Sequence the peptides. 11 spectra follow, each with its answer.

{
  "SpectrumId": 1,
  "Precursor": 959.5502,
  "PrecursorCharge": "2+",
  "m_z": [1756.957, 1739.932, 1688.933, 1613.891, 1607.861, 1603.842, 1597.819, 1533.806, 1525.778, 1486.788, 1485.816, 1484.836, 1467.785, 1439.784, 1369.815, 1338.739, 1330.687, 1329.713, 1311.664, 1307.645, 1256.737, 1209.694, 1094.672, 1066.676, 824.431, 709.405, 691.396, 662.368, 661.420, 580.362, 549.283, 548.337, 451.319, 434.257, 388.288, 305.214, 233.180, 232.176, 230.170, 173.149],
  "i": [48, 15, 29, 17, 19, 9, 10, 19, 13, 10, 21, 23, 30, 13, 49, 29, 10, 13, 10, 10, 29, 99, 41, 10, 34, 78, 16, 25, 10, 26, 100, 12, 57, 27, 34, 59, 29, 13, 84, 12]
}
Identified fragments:
tag ion 305.21
b1 434.26
y1 451.32
K[TMTpro]D internal 548.34
b2 549.28
y2 580.36
DIK[TMTpro] internal 661.42
b3 662.37
y3-H2O 691.40
y3 709.41
y4 824.43
a4 1066.68
b4 1094.67
b5 1209.69
y5 1256.74
b6 1338.74
y6 1369.82
a7 1439.78
b7 1467.79
y7 1484.84
Ranked matches:
1. [TMTpro]-EDIK[TMTpro]DEEK[TMTpro]	99%
PTMs: a TMTpro tag on the N-terminus, a TMTpro tag on K4 and a TMTpro tag on K8 | Mass error: -0.9 ppm | Bonds covered: 7 of 7

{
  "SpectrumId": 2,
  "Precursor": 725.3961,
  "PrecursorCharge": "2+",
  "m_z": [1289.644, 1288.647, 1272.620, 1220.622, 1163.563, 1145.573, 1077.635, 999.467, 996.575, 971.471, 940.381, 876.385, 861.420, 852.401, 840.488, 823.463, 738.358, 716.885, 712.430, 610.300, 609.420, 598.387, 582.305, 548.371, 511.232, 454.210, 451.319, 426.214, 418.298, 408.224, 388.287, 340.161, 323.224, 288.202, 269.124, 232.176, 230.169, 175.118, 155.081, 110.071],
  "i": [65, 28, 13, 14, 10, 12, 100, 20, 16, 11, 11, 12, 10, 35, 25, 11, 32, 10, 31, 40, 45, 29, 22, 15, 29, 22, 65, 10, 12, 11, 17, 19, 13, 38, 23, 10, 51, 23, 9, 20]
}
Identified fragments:
a1 426.21
y1 451.32
b1 454.21
b2 511.23
a3 582.31
y2 598.39
b3 610.30
y3 712.43
parent-NH3++ 716.89
b4 738.36
y4-NH3 823.46
y4 840.49
b5 852.40
a6 971.47
y6 996.58
b6 999.47
Ranked matches:
1. [+304.2071]-C[+45.9877]GVQNFK[+304.2071]	90%
Protein: RNA-binding protein 10 (Rbm10, Q99KG3)

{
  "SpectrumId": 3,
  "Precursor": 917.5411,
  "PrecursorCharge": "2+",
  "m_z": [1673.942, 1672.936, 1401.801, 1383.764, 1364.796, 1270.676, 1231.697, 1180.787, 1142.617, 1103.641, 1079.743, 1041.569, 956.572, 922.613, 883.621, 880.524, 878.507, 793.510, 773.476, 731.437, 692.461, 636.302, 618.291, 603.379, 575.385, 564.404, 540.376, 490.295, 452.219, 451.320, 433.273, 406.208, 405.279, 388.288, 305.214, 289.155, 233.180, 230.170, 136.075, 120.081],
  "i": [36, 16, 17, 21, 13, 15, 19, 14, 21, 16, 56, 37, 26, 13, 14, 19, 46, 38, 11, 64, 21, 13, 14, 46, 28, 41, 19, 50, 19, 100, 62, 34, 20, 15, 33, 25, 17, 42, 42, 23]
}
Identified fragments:
Imm-F 120.08
Imm-Y 136.08
tag ion 305.21
a1 405.28
b1 433.27
y1 451.32
b2 490.30
y2 564.40
a3 575.39
b3 603.38
y3 692.46
b4 731.44
y4 793.51
b5 878.51
y5 956.57
b6 1041.57
y6 1103.64
b7 1142.62
y7 1231.70
b8 1270.68
b9 1383.76
y9 1401.80
Ranked matches:
1. [TMTpro]-QGIQFYTQLK[TMTpro]	99%
PTMs: a TMTpro tag on the N-terminus and a TMTpro tag on K10 | Mass error: +1.7 ppm | Bonds covered: 9 of 9 | Protein: Methylmalonate-semialdehyde/malonate-semialdehyde dehydrogenase [acylating], mitochondrial (Aldh6a1, Q9EQ20)

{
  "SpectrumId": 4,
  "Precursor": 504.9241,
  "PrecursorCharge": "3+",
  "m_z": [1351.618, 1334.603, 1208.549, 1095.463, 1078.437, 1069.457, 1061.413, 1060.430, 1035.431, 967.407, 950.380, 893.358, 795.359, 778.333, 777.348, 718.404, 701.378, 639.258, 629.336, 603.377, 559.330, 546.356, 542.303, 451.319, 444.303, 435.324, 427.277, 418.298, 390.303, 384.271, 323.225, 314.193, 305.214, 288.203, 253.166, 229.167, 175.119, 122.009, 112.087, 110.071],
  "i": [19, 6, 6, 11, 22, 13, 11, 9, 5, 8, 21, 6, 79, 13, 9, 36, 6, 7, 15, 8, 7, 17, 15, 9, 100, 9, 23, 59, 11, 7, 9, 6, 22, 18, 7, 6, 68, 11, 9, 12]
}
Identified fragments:
Imm-R-NH3 112.09
y1 175.12
tag ion 305.21
y2-NH3 314.19
a1 390.30
b1 418.30
y3-NH3 427.28
y3 444.30
y4-NH3 542.30
b2 546.36
y4 559.33
b3 603.38
y5-NH3 629.34
b4-NH3 701.38
b4 718.40
y6-H2O 777.35
y6-NH3 778.33
y6 795.36
y7-NH3 893.36
y8-NH3 950.38
y8 967.41
b7 1069.46
y9-NH3 1078.44
y9 1095.46
Ranked matches:
1. [+304.2071]-LQGDC[+45.9877]SDLRR	90%
Protein: von Willebrand factor (Vwf, Q8CIZ8)

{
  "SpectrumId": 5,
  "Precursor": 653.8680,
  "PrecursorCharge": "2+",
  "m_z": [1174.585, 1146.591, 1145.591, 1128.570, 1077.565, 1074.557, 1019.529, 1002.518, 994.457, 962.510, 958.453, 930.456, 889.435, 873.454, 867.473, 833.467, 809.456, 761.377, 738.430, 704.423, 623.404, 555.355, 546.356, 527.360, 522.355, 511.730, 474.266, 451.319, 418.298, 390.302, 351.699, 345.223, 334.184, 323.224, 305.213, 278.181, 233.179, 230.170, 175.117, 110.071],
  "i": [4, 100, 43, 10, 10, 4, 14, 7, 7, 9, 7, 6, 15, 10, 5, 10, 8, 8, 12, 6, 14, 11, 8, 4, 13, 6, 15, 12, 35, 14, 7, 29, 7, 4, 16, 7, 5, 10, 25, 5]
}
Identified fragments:
y1 175.12
tag ion 305.21
y3 345.22
a1 390.30
b1 418.30
y4 474.27
b2 546.36
b4 704.42
y7 761.38
b5 833.47
y8 889.44
b6 962.51
b7 1019.53
Ranked matches:
1. [TMTpro]-IQGTEEGIR	99%
PTMs: a TMTpro tag on the N-terminus | Mass error: +0.1 ppm | Bonds covered: 7 of 8 | Protein: Myomesin-3 (Myom3, A2ABU4)

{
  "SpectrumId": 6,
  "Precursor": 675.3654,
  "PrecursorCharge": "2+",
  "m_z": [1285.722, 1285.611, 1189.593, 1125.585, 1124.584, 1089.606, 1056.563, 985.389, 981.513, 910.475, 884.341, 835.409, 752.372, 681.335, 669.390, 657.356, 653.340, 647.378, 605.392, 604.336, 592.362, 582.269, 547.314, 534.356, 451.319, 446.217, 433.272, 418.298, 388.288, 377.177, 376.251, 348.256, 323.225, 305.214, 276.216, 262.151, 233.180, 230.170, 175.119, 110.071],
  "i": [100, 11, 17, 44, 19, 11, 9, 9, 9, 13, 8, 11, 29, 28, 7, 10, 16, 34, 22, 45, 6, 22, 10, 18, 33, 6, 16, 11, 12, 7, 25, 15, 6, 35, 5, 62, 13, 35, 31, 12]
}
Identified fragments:
tag ion 305.21
a1 348.26
b1 376.25
b2 433.27
y1 451.32
y2-CH4SO 534.36
b3 582.27
y3-CH4SO 605.39
a4 653.34
y3 669.39
b4 681.34
b5 752.37
b6-CH4SO 835.41
y6-CH4SO 910.48
Ranked matches:
1. [+304.2071]-AGC[+45.9877]VAM[+15.9949]K[+304.2071]	90%
Protein: Macrophage mannose receptor 1 (Mrc1, Q61830)

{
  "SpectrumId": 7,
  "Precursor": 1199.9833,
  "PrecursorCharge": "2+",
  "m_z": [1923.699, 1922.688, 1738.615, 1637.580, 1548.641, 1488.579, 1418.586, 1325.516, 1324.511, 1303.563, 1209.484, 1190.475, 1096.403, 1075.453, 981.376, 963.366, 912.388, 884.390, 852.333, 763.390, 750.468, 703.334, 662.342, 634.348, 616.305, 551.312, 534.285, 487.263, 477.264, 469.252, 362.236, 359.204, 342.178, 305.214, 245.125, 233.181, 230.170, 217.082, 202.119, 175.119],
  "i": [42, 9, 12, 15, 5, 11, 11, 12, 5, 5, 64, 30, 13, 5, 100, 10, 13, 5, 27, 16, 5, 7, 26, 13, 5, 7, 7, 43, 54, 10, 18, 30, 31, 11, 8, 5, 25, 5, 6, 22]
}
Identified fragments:
y1 175.12
SE internal 217.08
y2-NH3 245.13
tag ion 305.21
y3-NH3 342.18
y3 359.20
b1 362.24
y4-H2O 469.25
b2 477.26
y4 487.26
b3 534.29
y5 616.31
a4 634.35
b4 662.34
y6 703.33
b5 763.39
y7 852.33
a6 884.39
b6 912.39
y8-H2O 963.37
y8 981.38
b7 1075.45
y9 1096.40
b8 1190.48
y10 1209.48
b9 1303.56
y11 1324.51
b10 1418.59
y16 1922.69
Ranked matches:
1. [+304.2071]-GDGQTC[+45.9877]YDIDEC[+45.9877]SEQPSR	90%
Protein: Nidogen-1 (Nid1, P10493)

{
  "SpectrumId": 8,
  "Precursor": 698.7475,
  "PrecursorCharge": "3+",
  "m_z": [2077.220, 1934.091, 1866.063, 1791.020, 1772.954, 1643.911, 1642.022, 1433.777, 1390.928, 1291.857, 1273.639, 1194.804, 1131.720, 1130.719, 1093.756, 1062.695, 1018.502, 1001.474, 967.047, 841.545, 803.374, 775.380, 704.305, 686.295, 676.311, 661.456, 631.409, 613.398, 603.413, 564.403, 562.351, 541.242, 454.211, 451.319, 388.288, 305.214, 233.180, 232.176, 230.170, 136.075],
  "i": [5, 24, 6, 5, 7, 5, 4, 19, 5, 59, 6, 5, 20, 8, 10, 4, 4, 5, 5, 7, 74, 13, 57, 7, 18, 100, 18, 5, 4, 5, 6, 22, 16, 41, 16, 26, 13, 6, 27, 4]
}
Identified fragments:
Imm-Y 136.08
tag ion 305.21
y1 451.32
b1 454.21
b2 541.24
y2 564.40
PTK[+304.2071]-H2O internal 613.40
PTK[+304.2071] internal 631.41
y3 661.46
a3 676.31
b3-H2O 686.30
b3 704.31
a4 775.38
b4 803.37
PTK[+304.2071]PI internal 841.55
b6 1001.47
y4 1093.76
y5 1194.80
y6 1291.86
y7 1390.93
b7 1433.78
b9 1643.91
Ranked matches:
1. [+304.2071]-C[+45.9877]SYVPTK[+304.2071]PIK[+304.2071]	90%
Protein: Filamin-C (Flnc, Q8VHX6)

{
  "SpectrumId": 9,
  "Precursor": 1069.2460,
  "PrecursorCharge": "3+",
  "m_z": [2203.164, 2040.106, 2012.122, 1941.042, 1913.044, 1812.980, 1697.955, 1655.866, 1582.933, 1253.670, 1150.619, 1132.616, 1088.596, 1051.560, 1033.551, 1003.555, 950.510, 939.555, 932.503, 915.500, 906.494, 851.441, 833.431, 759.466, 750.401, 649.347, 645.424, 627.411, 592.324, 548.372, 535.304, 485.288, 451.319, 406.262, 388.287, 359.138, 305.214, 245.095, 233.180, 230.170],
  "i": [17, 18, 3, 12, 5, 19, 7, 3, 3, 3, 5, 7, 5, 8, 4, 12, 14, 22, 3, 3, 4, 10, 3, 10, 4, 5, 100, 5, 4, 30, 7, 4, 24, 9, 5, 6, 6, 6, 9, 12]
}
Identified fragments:
PM[Oxidation] internal 245.10
tag ion 305.21
PM[Oxidation]N internal 359.14
b1 406.26
y1 451.32
b2 535.30
y2 548.37
b3 592.32
y3-H2O 627.41
y3 645.42
b4 649.35
b5 750.40
y4 759.47
b6-H2O 833.43
b6 851.44
y5 906.49
b7-H2O 932.50
y6-CH4SO 939.56
b7 950.51
y6 1003.56
b8-H2O 1033.55
b8 1051.56
b9-H2O 1132.62
b9 1150.62
b10 1582.93
b11 1697.96
b12 1812.98
a13 1913.04
b13 1941.04
a14 2012.12
b14 2040.11
b15 2203.16
Ranked matches:
1. [TMTpro]-TEGGTTVTVK[TMTpro]DDQVYPM[Oxidation]NPPK[TMTpro]	99%
PTMs: a TMTpro tag on the N-terminus, a TMTpro tag on K10, oxidation on M17 and a TMTpro tag on K21 | Mass error: +0.1 ppm | Bonds covered: 20 of 20 | Protein: Myosin-1 (Myh1, Q5SX40)

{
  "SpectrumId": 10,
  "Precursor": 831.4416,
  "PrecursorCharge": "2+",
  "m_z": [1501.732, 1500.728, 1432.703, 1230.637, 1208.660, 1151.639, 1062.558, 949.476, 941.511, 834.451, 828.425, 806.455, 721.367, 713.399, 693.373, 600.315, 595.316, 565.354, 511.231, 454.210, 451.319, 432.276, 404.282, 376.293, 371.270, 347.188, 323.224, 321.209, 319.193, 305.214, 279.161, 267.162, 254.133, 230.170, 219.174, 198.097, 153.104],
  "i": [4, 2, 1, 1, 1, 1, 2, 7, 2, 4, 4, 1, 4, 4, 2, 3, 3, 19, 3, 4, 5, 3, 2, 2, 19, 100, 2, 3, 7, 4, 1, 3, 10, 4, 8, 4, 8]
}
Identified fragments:
tag ion 305.21
y1 451.32
b1 454.21
b2 511.23
y2 600.32
a4 693.37
y3 713.40
b4 721.37
a5 806.46
y4 828.43
b5 834.45
y5 941.51
b6 949.48
b7 1062.56
y7 1151.64
y8 1208.66
Ranked matches:
1. [+304.2071]-C[+45.9877]GPLIDLC[+45.9877]K[+304.2071]	90%
Protein: Threonine--tRNA ligase 2, cytoplasmic (Tars3, Q8BLY2)

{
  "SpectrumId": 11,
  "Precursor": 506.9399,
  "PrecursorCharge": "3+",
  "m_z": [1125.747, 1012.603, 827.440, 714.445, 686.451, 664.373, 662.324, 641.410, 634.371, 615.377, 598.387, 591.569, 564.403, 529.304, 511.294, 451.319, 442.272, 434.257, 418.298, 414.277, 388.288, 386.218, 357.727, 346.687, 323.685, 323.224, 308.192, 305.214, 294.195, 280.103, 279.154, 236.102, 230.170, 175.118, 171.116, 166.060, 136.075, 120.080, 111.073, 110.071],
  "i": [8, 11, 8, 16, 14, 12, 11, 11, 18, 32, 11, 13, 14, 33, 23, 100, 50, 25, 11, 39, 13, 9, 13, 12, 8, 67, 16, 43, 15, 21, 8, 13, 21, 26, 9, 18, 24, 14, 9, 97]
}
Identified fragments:
Imm-H 110.07
Imm-H M+1 111.07
Imm-Y 136.08
tag ion 305.21
b3++ 346.69
a1 414.28
b1 442.27
y1 451.32
b2-H2O 511.29
b2 529.30
y2 564.40
a3 664.37
y4 827.44
Ranked matches:
1. [+304.2071]-HSYC[+45.9877]NLK[+304.2071]	90%
Protein: MARVEL domain-containing protein 1 (Marveld1, Q7TQJ1)

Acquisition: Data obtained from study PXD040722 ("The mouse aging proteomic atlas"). The sample derives from Mus musculus. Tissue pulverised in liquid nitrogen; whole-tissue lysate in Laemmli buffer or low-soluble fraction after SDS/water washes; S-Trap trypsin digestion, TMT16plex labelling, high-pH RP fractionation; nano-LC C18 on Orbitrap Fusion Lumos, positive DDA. Cleaved with trypsin. Which instrument? Orbitrap Fusion Lumos.